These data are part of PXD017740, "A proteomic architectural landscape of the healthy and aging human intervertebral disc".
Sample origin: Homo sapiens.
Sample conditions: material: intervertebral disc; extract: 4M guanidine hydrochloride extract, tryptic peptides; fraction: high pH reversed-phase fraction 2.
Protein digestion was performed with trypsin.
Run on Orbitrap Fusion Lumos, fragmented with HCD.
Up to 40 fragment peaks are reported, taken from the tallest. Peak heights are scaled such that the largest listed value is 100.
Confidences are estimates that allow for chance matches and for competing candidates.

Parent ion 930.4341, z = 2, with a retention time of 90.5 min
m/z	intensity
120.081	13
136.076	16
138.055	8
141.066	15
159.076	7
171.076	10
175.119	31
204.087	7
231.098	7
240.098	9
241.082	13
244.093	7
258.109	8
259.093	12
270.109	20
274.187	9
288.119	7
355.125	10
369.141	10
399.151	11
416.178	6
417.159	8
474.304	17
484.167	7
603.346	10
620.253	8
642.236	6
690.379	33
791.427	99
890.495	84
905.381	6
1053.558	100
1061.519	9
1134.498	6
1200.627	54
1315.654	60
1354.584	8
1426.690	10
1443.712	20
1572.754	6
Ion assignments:
| m/z | ion |
|---|---|
| 175.12 | y_1 +R |
| 274.19 | y_2 +V |
| 474.30 | y_4 +TV |
| 603.35 | y_5 +E |
| 690.38 | y_6 +S |
| 791.43 | y_7 +T |
| 890.50 | y_8 +V |
| 1053.56 | y_9 +Y |
| 1200.63 | y_10 +F |
| 1315.65 | y_11 +D |
| 1443.71 | y_12 +Q |
| 1572.75 | y_13 +E |
| 159.08 | b_2 +GT |
| 288.12 | b_3 +Q[Deamidated] |
| 417.16 | b_4 +E |
| 1426.69 | y_12-NH3 |
| 141.07 | b_2-H2O |
| 270.11 | b_3-H2O |
| 399.15 | b_4-H2O |
| 642.24 | b_6-H2O |
| 231.10 | int TQ[Deamidated] |
| 240.10 | int EQ-H2O |
| 241.08 | int Q[Deamidated]E-H2O |
| 244.09 | int QD |
| 258.11 | int EQ |
| 259.09 | int Q[Deamidated]E |
| 120.08 | imm F |
| 136.08 | imm Y |
Likeliest peptide: GTQ[Deamidated]EQDFYVTSETVVR
Match probability: 99%
Alternatives: none
Elemental formula: C80H122N20O31
Theoretical neutral mass: 1858.8585 Da
Precursor mass error: -2.6 ppm
Matched intensity: 88%
Bond coverage: 13 of 15
Source protein: Plasma serine protease inhibitor (SERPINA5, P05154)
Position in protein: 217-232
Species: Homo sapiens
Measured neutral mass: 1858.854 Da
Order not shown by the fragments: G1-T2, T13-V14